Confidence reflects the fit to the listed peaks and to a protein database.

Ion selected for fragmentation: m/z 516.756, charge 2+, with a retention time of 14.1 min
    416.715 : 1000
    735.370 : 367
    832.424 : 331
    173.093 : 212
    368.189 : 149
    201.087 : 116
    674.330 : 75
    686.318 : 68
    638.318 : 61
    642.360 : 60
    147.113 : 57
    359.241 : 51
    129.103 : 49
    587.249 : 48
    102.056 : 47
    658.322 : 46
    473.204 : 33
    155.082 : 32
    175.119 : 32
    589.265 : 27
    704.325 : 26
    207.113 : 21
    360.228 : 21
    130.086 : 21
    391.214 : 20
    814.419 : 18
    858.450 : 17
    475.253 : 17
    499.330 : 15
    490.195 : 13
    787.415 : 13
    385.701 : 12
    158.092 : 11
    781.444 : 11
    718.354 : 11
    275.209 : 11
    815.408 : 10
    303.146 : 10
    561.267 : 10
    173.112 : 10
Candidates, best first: {"AEPPYDNVK": 0.99}
Molecular formula: C46H69N11O16; Theoretical neutral mass: 1031.4924 Da; Intensity explained: 84%; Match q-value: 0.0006; From protein: Dissimilatory sulfite reductase alpha subunit (SAMN02745219_00872, A0A1M6D9M2); Location: 385-393; Precursor neutral mass: 1031.497 Da; Order taken from the database: A1-E2, N7-V8
Annotated peaks:
y7(2+) 416.715
y6 735.370
y7 832.424
a2 173.093
y6(2+) 368.189
b2 201.087
int PPYDNV 686.318
y5 638.318
y1 147.113
y1-18 129.103
int PPYDN 587.249
Imm-E 102.056
int PPYD 473.204
int PYDNV 589.265
y3 360.228
y1-17 130.086
y7-18 814.419
y4 475.253
int PYDN 490.195

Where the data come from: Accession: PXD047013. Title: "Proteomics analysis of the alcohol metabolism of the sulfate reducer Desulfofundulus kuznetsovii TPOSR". The sample was taken from Desulfofundulus sp. TPOSR. Proteolysis: trypsin. Fragmentation: HCD; instrument: Orbitrap Exploris 480.